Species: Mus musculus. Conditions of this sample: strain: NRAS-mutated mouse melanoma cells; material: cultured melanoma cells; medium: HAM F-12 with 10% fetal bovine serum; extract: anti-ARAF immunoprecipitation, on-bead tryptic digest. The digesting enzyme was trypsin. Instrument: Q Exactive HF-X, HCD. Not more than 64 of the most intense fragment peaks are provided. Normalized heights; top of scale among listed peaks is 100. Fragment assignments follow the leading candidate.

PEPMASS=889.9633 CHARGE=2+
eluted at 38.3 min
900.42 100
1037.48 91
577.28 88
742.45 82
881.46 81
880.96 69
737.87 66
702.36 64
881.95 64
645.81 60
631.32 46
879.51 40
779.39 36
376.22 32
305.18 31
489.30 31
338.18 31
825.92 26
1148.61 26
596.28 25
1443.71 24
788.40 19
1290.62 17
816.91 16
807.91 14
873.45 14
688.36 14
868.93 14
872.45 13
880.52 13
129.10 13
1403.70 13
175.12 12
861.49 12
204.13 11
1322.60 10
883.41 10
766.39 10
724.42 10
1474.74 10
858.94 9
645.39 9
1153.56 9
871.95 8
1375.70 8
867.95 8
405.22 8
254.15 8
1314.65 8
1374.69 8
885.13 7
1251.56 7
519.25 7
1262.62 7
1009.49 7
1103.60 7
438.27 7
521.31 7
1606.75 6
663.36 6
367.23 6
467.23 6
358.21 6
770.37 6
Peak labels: 129.10 y1-18, 204.13 y2, 254.15 int. PGV, 305.18 y3, 358.21 y4-18, 367.23 int. PGVL, 376.22 y4, 405.22 b3, 438.27 int. PGVLA, 489.30 y5, 519.25 b9(2+), 596.28 b11(2+), 631.32 b5, 645.39 y7, 645.81 b12(2+), 702.36 b13(2+), 737.87 b14(2+), 742.45 y8, 779.39 b15-18(2+), 788.40 b15(2+), 807.91 b16-18(2+), 816.91 b16(2+), 861.49 y9-18, 879.51 y9, 880.96 prec-18(2+), 881.46 prec-18(2+) isotope, 900.42 b8, 1009.49 a9, 1037.48 b9, 1148.61 y12, 1262.62 a12, 1290.62 b12, 1374.69 y14, 1375.70 y14 isotope, 1403.70 b13, 1474.74 b14
Peptide matches:
1) RTFPEPGDHPGVLATGK: secure
Modifications: none | Calculated monoisotopic mass: 1777.9111 Da | Intensity explained: 71% | Bonds covered: 11 of 16 | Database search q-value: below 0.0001 | Protein: Uridine-cytidine kinase 1 (Uck1, P52623) | Protein positions: 250-266 | Organism: Mus musculus